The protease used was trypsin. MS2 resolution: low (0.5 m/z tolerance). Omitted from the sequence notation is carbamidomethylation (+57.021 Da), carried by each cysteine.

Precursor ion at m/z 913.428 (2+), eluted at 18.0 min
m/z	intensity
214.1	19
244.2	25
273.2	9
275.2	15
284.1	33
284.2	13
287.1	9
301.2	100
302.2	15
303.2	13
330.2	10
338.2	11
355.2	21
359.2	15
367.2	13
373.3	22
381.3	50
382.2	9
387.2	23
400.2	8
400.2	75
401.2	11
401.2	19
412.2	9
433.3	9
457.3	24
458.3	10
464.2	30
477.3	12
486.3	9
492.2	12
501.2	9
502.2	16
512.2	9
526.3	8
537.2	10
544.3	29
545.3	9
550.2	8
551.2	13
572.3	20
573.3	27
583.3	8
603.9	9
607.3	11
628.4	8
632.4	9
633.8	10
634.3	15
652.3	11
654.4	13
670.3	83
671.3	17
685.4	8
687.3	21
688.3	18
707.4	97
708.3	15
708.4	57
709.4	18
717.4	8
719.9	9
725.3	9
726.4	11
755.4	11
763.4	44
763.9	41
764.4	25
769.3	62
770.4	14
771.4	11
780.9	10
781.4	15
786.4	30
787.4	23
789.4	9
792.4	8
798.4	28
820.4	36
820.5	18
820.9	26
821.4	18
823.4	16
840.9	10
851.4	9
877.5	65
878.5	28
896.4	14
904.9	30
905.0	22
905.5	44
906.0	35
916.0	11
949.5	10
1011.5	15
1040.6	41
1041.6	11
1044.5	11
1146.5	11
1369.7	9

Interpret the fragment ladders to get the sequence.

The 2+ precursor at m/z 913.428 corresponds to a neutral mass of 1824.841 Da.

Reading the y ions from the C-terminus, with water plus a proton (19.018) as the start:
y2 244.2: +225.2 = tentatively K/Q + P, order unknown
y3 381.3: +137.1 = H
y4 544.3: +163.0 = Y
y5 707.4: +163.1 = Y
y6 820.4: +113.0 = L/I
y7 877.5: +57.1 = G
y8 1040.6: +163.1 = Y
y? 1369.7: +329.1 = an open gap
Subtracting the last y ion from MH+: 456.1 = an open gap

b series | from N-terminus | start H+ (1.007):
b2 301.2: +300.2 = tentatively H + Y, or N + W, order unknown
b3 400.2: +99.0 = V
b4 457.3: +57.1 = G
b5 572.3: +115.0 = D
b6 687.3: +115.0 = D
b7 786.4: +99.1 = V
b8 949.5: +163.1 = Y

From these steps alone: [300.2]VGDDVYGLYYH[225.2]. Leu and Ile weigh the same, so both are written L.

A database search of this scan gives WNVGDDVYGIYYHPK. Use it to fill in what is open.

300.2 Da is WN, whose residues add up to 300.122.
225.2 Da is PK, whose residues add up to 225.148.
The whole peptide comes to 1824.847 Da, against 1824.841 measured.

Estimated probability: 0.99
Identified fragments: 244.2 y(2), 381.3 y(3), 544.3 y(4), 707.4 y(5), 820.4 y(6), 877.5 y(7), 1040.6 y(8), 1369.7 y(11), 685.4 y(11)^2, 763.4 y(13)^2, 301.2 b(2), 400.2 b(3), 457.3 b(4), 572.3 b(5), 687.3 b(6), 786.4 b(7), 949.5 b(8), 526.3 y(4)-H2O, 284.1 b(2)-NH3, 670.3 b(6)-NH3, 769.3 b(7)-NH3, 273.2 a(2), 401.2 b(3) iso1, 458.3 b(4) iso1, 545.3 y(4) iso1, 671.3 b(6)-NH3 iso1, 708.3 y(5) iso1, 770.4 b(7)-NH3 iso1, 878.5 y(7) iso1, 1041.6 y(8) iso1